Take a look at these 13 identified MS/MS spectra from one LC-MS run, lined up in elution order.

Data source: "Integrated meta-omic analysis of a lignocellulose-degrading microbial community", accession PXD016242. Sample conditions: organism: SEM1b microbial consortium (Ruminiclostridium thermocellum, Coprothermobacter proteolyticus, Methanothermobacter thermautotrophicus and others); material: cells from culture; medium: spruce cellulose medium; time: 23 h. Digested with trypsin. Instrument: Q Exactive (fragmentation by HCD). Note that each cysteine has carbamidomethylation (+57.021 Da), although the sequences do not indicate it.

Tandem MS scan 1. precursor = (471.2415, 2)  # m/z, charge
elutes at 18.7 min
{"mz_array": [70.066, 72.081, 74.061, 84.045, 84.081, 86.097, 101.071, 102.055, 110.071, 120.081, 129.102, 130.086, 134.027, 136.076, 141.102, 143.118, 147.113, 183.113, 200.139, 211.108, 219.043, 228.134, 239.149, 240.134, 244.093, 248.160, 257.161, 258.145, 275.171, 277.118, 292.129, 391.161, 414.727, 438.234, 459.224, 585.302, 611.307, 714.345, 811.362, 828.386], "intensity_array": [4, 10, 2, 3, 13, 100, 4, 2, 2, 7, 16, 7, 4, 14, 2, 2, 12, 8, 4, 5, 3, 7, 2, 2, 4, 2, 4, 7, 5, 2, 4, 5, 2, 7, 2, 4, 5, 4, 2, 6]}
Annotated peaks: y1 at 147.113, y2 at 275.171, y3 at 438.234, y4 at 585.302, y5 at 714.345, y6 at 828.386, b2 at 228.134, y1-18 at 129.102, y1-17 at 130.086, y2-18 at 257.161, y2-17 at 258.145, y6-17 at 811.362, b2-17 at 211.108, a2 at 200.139, internal NE at 244.093, internal EF at 277.118, internal YQ at 292.129, internal NEF at 391.161, imm E-18 at 84.045, imm K-17 at 84.081, imm L/I at 86.097, imm Q at 101.071, imm E at 102.055, imm F at 120.081, imm Y at 136.076
Best candidate: LNEFYQK 99%
Precursor neutral mass: 940.468 Da
Order not fixed by the main ion series: none

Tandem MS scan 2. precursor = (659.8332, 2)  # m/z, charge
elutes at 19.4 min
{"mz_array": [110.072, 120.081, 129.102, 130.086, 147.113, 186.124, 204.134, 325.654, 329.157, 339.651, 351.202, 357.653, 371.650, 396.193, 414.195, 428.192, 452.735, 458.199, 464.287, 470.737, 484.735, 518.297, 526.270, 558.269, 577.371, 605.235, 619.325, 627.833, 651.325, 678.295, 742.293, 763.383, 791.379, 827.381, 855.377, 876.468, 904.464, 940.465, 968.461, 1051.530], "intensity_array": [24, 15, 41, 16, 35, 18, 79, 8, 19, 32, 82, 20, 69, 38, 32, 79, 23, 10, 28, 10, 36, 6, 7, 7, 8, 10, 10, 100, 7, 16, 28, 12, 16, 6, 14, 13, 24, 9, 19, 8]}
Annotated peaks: y1 at 147.113, y2 at 204.134, y3 at 351.202, y4 at 464.287, y5 at 577.371, b3 at 329.157, b4 at 458.199, b5 at 605.235, b6 at 742.293, b6(2+) at 371.650, b7 at 855.377, b7(2+) at 428.192, b8 at 968.461, b8(2+) at 484.735, b9(2+) at 558.269, y1-18 at 129.102, y1-17 at 130.086, y2-18 at 186.124, b6-64 at 678.295, b7-64 at 791.379, b8-64 at 904.464, b9-64 at 1051.530, a7 at 827.381, a8 at 940.465, parent-64(2+) at 627.833, parent-17(2+) at 651.325, imm H at 110.072, imm F at 120.081
Best candidate: RGDEM[Oxidation]HLLFGK 99%
Precursor neutral mass: 1317.652 Da
Order not fixed by the main ion series: R1-D3

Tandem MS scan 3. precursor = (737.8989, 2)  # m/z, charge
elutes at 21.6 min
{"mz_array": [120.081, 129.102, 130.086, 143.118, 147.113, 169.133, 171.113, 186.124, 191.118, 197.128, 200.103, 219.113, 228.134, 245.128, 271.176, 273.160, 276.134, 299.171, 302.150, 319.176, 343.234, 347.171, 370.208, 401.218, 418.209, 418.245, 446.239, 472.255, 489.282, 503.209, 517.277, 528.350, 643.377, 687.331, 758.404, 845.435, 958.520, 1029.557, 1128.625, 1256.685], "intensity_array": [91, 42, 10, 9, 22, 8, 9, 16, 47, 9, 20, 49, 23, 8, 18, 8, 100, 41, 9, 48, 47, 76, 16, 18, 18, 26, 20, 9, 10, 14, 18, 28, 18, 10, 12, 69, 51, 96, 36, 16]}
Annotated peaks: y1 at 147.113, y3 at 343.234, y5 at 528.350, y6 at 643.377, y7 at 758.404, y8 at 845.435, y9 at 958.520, y10 at 1029.557, y11 at 1128.625, y13 at 1256.685, b2 at 219.113, b3 at 276.134, b4 at 347.171, b5 at 446.239, b6 at 517.277, y1-18 at 129.102, y1-17 at 130.086, a2 at 191.118, a4 at 319.176, a5 at 418.245, a6 at 489.282, internal AV-28 at 143.118, internal PV-28 at 169.133, internal AV at 171.113, internal GK at 186.124, internal PV at 197.128, internal AGA at 200.103, internal GAV at 228.134, internal AGAV at 299.171, imm F at 120.081
Best candidate: FAGAVAISDDGKPVK 99%
Precursor neutral mass: 1473.783 Da
Order not fixed by the main ion series: F1-A2, G11-K12, P13-V14

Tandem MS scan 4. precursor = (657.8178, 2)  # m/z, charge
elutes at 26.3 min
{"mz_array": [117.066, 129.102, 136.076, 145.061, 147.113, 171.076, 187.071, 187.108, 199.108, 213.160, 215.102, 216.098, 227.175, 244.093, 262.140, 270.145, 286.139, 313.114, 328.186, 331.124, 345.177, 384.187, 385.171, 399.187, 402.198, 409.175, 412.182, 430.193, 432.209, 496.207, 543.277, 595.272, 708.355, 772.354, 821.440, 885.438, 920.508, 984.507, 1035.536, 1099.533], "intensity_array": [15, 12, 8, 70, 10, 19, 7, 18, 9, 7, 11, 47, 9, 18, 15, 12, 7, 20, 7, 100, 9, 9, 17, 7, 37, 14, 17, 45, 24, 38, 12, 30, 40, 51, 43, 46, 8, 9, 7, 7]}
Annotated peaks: y1 at 147.113, y2 at 262.140, y3 at 409.175, y4 at 496.207, y6 at 772.354, y7 at 885.438, y8 at 984.507, y9 at 1099.533, b2 at 145.061, b3 at 216.098, b4 at 331.124, b5 at 430.193, b6 at 543.277, y1-18 at 129.102, y3-64 at 345.177, y4-64 at 432.209, y5-64 at 595.272, y6-64 at 708.355, y7-64 at 821.440, y8-64 at 920.508, y9-64 at 1035.536, b4-18 at 313.114, b5-18 at 412.182, a2 at 117.066, a5 at 402.198, internal AD at 187.071, internal DV-28 at 187.108, internal VI at 213.160, internal DV at 215.102, internal II at 227.175, internal GAD at 244.093, internal ADV at 286.139, internal DVI at 328.186, imm Y at 136.076
Best candidate: SGADVIIYSM[Oxidation]DK 99%
Precursor neutral mass: 1313.621 Da
Order not fixed by the main ion series: S1-G2, I7-Y8

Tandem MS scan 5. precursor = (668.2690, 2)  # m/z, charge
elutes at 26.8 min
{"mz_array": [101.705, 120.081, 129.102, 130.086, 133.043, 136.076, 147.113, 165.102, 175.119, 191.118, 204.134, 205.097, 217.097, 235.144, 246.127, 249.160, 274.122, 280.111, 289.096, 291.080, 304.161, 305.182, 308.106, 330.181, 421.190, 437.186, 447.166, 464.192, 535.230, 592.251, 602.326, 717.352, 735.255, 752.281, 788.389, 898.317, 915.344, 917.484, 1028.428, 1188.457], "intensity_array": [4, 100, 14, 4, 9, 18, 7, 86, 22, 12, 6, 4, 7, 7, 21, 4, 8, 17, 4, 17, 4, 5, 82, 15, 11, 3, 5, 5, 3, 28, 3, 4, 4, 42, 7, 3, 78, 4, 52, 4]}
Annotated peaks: y1 at 175.119, y2 at 304.161, y3 at 464.192, y4 at 535.230, y5 at 592.251, y6 at 752.281, y7 at 915.344, y8 at 1028.428, y9 at 1188.457, b2 at 308.106, b3 at 421.190, y3-17 at 447.166, y6-17 at 735.255, y7-17 at 898.317, a2 at 280.111, internal CI-28 at 246.127, internal CI at 274.122, internal CGA at 289.096, internal CIY at 437.186, imm F at 120.081, imm C(cam) at 133.043, imm Y at 136.076
Best candidate: FCIYCGACER 99%
Precursor neutral mass: 1334.523 Da
Order not fixed by the main ion series: none

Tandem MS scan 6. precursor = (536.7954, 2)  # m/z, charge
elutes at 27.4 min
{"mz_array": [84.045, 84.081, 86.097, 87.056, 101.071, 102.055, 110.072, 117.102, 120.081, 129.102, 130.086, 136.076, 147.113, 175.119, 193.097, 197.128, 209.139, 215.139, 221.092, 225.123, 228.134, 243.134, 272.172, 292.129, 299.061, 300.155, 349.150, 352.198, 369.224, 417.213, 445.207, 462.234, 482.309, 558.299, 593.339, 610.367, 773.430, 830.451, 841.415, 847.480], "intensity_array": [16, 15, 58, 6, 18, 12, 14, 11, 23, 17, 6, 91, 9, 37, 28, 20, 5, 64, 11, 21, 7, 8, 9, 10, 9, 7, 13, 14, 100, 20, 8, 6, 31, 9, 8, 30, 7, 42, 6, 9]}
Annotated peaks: y1 at 175.119, y2 at 272.172, y3 at 369.224, y4 at 482.309, y5 at 610.367, y6 at 773.430, y7 at 830.451, b2 at 243.134, b3 at 300.155, y3-17 at 352.198, y5-17 at 593.339, b2-18 at 225.123, b4-18 at 445.207, a1 at 102.055, a2 at 215.139, internal GY-28 at 193.097, internal GY at 221.092, internal YQ at 292.129, internal GYQ at 349.150, internal LGYQ at 462.234, imm E-18 at 84.045, imm L/I at 86.097, imm Q at 101.071, imm Y at 136.076
Best candidate: ELGYQIPPR 99%
Precursor neutral mass: 1071.576 Da
Order not fixed by the main ion series: E1-L2

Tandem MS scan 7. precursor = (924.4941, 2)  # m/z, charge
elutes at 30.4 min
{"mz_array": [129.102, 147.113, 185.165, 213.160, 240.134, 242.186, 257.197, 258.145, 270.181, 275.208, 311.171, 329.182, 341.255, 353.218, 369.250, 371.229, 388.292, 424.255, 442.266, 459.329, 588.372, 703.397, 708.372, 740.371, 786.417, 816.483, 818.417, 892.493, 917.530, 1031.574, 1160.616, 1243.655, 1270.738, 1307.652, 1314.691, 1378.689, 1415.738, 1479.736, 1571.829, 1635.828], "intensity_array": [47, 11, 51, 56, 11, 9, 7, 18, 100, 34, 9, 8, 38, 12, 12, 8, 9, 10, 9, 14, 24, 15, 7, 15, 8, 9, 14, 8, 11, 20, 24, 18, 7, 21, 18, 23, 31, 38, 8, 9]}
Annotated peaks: y1 at 147.113, y2 at 275.208, y3 at 388.292, y4 at 459.329, y5 at 588.372, y6 at 703.397, y7 at 816.483, y8 at 917.530, y9 at 1031.574, y10 at 1160.616, y11 at 1307.652, y12 at 1378.689, y13 at 1479.736, y13(2+) at 740.371, y15 at 1635.828, y15(2+) at 818.417, b2 at 213.160, b3 at 270.181, b4 at 369.250, y1-18 at 129.102, y2-18 at 257.197, y11-64 at 1243.655, y12-64 at 1314.691, y13-64 at 1415.738, y13-64(2+) at 708.372, y15-64 at 1571.829, y15-64(2+) at 786.417, a2 at 185.165, a3 at 242.186, a4 at 341.255, parent-64(2+) at 892.493, internal GVT-18 at 240.134, internal GVT at 258.145, internal NTL-18 at 311.171, internal NTL at 329.182, internal LGVT at 371.229, internal EAIK at 442.266
Best candidate: VLGVTAM[Oxidation]ENTLDEAIKK 99%
Precursor neutral mass: 1846.974 Da
Order not fixed by the main ion series: V1-L2

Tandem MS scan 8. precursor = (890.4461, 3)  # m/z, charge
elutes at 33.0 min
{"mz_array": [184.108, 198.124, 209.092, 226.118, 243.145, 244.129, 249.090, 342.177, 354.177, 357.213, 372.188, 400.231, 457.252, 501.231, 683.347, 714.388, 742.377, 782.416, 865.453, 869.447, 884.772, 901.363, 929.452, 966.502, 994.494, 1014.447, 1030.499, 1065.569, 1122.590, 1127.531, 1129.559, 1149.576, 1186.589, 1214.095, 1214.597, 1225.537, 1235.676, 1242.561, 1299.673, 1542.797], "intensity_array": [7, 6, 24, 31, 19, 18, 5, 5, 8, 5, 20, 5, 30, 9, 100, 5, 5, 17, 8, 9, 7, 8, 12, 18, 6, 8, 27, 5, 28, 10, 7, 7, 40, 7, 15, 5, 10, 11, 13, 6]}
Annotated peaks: y4 at 400.231, y5 at 457.252, y7 at 683.347, y7(2+) at 342.177, y8 at 782.416, y9 at 929.452, y10 at 1030.499, y11 at 1129.559, y12 at 1186.589, y13 at 1299.673, y14(2+) at 714.388, y15 at 1542.797, y22(2+) at 1149.576, y23(2+) at 1214.095, b2 at 243.145, b3 at 372.188, b4 at 501.231, b8 at 901.363, b9 at 1014.447, b10 at 1127.531, b11 at 1242.561, b13(2+) at 742.377, y9-64 at 865.453, y10-64 at 966.502, y11-64 at 1065.569, y12-64 at 1122.590, y13-64 at 1235.676, b2-17 at 226.118, b3-18 at 354.177, b11-17 at 1225.537, parent-17(3+) at 884.772, internal DK at 244.129, internal TM[Oxidation] at 249.090, internal IDK at 357.213, y23(2+) 13C at 1214.597
Best candidate: NKEENGNDLIDKIGVTM[Oxidation]VPEGPAGR 99%
Precursor neutral mass: 2668.316 Da
Order not fixed by the main ion series: N1-K2, N5-D8, P19-E20, P22-R25

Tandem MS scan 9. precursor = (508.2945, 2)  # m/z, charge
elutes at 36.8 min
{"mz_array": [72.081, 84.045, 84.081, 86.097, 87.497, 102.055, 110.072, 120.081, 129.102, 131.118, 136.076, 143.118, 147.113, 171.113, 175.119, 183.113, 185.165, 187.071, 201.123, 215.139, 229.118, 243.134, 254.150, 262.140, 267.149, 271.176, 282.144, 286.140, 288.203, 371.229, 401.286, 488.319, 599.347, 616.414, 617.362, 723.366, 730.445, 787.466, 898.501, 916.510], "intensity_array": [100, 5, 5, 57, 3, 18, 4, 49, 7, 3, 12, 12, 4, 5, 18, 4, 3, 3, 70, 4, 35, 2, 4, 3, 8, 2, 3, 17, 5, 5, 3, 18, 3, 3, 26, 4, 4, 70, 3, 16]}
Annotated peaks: y1 at 175.119, y2 at 288.203, y3 at 401.286, y4 at 488.319, y5 at 617.362, y6 at 730.445, y7 at 787.466, y8 at 916.510, b2 at 229.118, b3 at 286.140, y2-17 at 271.176, y5-18 at 599.347, y8-18 at 898.501, a2 at 201.123, internal GI-28 at 143.118, internal GI at 171.113, internal EG at 187.071, internal IE-28 at 215.139, internal IE at 243.134, imm V at 72.081, imm E-18 at 84.045, imm L/I at 86.097, imm E at 102.055
Best candidate: VEGIESLIR 99%
Precursor neutral mass: 1014.574 Da
Order not fixed by the main ion series: none

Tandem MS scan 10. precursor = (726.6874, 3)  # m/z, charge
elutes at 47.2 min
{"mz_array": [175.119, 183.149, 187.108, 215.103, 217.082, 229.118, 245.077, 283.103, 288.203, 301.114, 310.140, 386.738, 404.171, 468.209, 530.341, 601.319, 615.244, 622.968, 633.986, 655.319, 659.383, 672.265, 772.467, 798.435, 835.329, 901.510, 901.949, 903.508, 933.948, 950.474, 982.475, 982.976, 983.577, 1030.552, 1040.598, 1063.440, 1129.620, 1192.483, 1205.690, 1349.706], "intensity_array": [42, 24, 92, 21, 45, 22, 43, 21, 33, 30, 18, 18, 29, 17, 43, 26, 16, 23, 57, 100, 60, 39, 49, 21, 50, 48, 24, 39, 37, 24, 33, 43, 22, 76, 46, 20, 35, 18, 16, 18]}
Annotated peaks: y1 at 175.119, y2 at 288.203, y4 at 530.341, y5 at 659.383, y6 at 772.467, y6(2+) at 386.738, y7 at 901.510, y8 at 1030.552, y9 at 1129.620, y11 at 1349.706, y16(2+) at 933.948, y16(3+) at 622.968, y17(2+) at 982.475, y17(3+) at 655.319, b2 at 215.103, y16-64(2+) at 901.949, y17-64(2+) at 950.474, a2 at 187.108, internal VE at 229.118, internal PPD at 310.140, internal PPDSA at 468.209, internal PPDSAM[Oxidation] at 615.244, y17(2+) 13C at 982.976
Best candidate: DVPPDSAM[Oxidation]GYVEELENKIR 99%
Precursor neutral mass: 2177.040 Da
Order not fixed by the main ion series: D1-V2, P4-M8, G9-Y10, N16-K17

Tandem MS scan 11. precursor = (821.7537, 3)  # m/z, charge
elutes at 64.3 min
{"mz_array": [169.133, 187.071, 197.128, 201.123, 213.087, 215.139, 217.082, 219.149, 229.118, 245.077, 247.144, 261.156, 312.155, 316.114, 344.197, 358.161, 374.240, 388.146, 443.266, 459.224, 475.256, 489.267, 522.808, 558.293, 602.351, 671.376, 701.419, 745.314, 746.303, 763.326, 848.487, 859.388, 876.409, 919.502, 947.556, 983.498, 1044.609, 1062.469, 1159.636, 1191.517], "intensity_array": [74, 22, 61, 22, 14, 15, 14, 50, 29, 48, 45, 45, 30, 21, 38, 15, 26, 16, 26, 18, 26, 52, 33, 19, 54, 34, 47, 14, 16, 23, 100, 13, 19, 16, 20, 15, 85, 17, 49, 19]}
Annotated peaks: y2 at 261.156, y3 at 374.240, y4 at 489.267, y5 at 602.351, y6 at 701.419, y7 at 848.487, y8 at 947.556, y9 at 1044.609, y9(2+) at 522.808, y10 at 1159.636, b2 at 247.144, b7 at 763.326, b8 at 876.409, b10 at 1062.469, b11 at 1191.517, b7-18 at 745.314, b7-17 at 746.303, b8-17 at 859.388, a2 at 219.149, internal PV-28 at 169.133, internal AD at 187.071, internal PV at 197.128, internal ID-28 at 201.123, internal DP at 213.087, internal DE-28 at 217.082, internal ID at 229.118, internal DE at 245.077, internal DPV at 312.155, internal ADE at 316.114, internal PVF at 344.197, internal DEI at 358.161, internal TGND at 388.146, internal PVFV at 443.266, internal DPVF at 459.224, internal FVID at 475.256, internal PVFVID at 671.376
Best candidate: VFTGNDEIADEIDPVFVIDINK 99%
Precursor neutral mass: 2462.239 Da
Order not fixed by the main ion series: V1-F2, T3-E7, A9-D10, N21-K22

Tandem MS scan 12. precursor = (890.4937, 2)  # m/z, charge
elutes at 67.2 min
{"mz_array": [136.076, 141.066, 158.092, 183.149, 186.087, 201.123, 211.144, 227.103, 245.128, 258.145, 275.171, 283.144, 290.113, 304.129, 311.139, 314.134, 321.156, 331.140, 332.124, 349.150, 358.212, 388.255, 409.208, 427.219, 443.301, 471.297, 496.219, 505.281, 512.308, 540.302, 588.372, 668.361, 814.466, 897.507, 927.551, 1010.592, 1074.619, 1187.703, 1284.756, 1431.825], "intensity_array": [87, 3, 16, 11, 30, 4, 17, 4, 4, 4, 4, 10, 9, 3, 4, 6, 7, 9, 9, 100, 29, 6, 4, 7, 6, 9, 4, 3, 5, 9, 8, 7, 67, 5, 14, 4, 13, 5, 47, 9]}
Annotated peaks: y2 at 275.171, y3 at 388.255, y5 at 588.372, y7 at 814.466, y8 at 927.551, y9 at 1074.619, y10 at 1187.703, y11 at 1284.756, y12 at 1431.825, b2 at 186.087, b3 at 349.150, b4 at 496.219, y2-17 at 258.145, b3-18 at 331.140, b3-17 at 332.124, a2 at 158.092, a3 at 321.156, internal PL-28 at 183.149, internal SL at 201.123, internal PL at 211.144, internal PE at 227.103, internal FP at 245.128, internal YF-28 at 283.144, internal YF at 311.139, internal PES at 314.134, internal FPL at 358.212, internal IPES at 427.219, internal PLFI at 471.297, internal FPLF at 505.281, internal PESLL at 540.302, internal PESLLQ at 668.361, imm Y at 136.076
Best candidate: NAYFPLFIPESLLQK 99%
Precursor neutral mass: 1778.973 Da
Order not fixed by the main ion series: N1-A2, P9-E10, S11-L12, Q14-K15

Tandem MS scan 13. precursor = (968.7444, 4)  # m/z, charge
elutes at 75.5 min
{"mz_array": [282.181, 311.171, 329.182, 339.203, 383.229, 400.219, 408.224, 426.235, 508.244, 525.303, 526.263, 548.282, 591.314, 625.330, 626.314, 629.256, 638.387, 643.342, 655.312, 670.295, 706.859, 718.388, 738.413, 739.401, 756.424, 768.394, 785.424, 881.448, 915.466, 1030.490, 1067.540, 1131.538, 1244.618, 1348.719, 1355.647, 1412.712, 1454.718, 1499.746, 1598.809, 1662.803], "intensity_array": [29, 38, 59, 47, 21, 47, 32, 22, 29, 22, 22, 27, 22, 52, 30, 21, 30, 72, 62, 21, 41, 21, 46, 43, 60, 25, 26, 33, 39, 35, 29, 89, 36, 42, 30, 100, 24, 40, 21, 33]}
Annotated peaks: y4 at 508.244, y5 at 655.312, y6 at 768.394, y7 at 915.466, y8 at 1030.490, y9 at 1131.538, y10 at 1244.618, y12 at 1412.712, y12(2+) at 706.859, y13 at 1499.746, y14 at 1662.803, y15(2+) at 881.448, b3 at 329.182, b4 at 400.219, b7 at 643.342, b8 at 756.424, y5-64 at 591.314, y9-64 at 1067.540, y12-64 at 1348.719, y14-64 at 1598.809, b3-18 at 311.171, b6-18 at 526.263, b7-18 at 625.330, b7-17 at 626.314, b8-18 at 738.413, b8-17 at 739.401, internal PAI at 282.181, internal IPQ at 339.203, internal PAIT at 383.229, internal PQIS at 426.235, internal PQISV at 525.303, internal PQISVI at 638.387
Best candidate: NTLASGVIPQISVIM[Oxidation]GPCAGGAVYSPAITDFIFM[Oxidation]VDK 90%
Precursor neutral mass: 3870.948 Da
Order not fixed by the main ion series: N1-L3, S5-V7, P9-A22, P26-A27, M34-K37